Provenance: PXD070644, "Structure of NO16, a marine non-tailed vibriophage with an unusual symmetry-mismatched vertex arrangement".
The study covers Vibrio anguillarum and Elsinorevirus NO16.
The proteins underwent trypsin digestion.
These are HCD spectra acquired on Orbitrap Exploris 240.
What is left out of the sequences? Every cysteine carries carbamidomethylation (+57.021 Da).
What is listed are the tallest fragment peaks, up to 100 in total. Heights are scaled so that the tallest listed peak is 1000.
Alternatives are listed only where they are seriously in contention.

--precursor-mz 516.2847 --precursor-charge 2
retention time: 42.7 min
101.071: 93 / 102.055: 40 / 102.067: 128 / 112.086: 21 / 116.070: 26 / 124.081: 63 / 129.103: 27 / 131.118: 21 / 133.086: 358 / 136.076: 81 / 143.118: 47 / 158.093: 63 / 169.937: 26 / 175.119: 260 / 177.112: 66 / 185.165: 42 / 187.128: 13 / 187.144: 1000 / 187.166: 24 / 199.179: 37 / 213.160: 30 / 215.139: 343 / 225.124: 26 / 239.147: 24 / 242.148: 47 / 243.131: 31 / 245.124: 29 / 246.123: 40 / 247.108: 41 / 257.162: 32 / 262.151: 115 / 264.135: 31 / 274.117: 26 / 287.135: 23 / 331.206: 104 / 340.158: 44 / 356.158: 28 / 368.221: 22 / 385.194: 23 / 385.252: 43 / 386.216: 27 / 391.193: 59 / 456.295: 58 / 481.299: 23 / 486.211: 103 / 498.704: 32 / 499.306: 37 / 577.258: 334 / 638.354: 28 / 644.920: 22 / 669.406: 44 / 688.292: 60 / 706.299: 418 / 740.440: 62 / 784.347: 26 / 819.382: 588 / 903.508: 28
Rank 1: QYANVAPIR
Estimated probability: 0.90
Modified residues: none
Bond coverage: 6 of 8
Measured neutral mass: 1030.555 Da
Residues whose order the peaks leave open: N4-V5, P7-I8
Annotation:
a1: 101.071
imm(R-NH3): 112.086
imm(Y): 136.076
y1-NH3: 158.093
y1: 175.119
a2: 264.135
b2-H2O: 274.117
y3: 385.252
y4: 456.295
y6: 669.406
y7: 740.440
y8: 903.508